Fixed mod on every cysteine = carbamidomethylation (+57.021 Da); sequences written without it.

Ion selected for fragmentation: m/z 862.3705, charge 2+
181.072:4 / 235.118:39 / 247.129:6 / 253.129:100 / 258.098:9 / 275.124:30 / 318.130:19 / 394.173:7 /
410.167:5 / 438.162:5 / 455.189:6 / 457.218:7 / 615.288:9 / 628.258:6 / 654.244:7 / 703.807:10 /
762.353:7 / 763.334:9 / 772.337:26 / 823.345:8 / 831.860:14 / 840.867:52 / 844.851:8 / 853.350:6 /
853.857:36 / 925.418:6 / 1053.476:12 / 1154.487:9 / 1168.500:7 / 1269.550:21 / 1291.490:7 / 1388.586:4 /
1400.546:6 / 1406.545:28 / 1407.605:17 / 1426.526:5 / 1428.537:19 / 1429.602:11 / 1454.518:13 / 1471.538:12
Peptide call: (+43.01)-HHHTDGAYFGTGFPH (high, 99%)
PTMs: carbamylation on the N-terminus; Molecular formula: C78H98N24O22; Theoretical neutral mass: 1722.7288 Da; Species: Homo sapiens
Peak labels: 181.07 b1 | 235.12 y2-H2O | 247.13 int. HH-CO | 253.13 y2 | 275.12 int. HH | 318.13 b2 | 455.19 b3 | 457.22 y4 | 615.29 y6 | 703.81 y13^2 | 762.35 y7 | 763.33 y14-H2O^2 | 772.34 y14^2 | 853.86 precursor-NH3^2 | 925.42 y8 | 1053.48 y10 | 1168.50 y11 | 1269.55 y12 | 1388.59 y13-H2O

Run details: Species sampled: Homo sapiens. Sample conditions: strain: BT-474; material: cultured breast cancer cells; extract: full proteome, hydrophilic strong anion exchange fractionation; fraction: 21. The fragments were produced by HCD.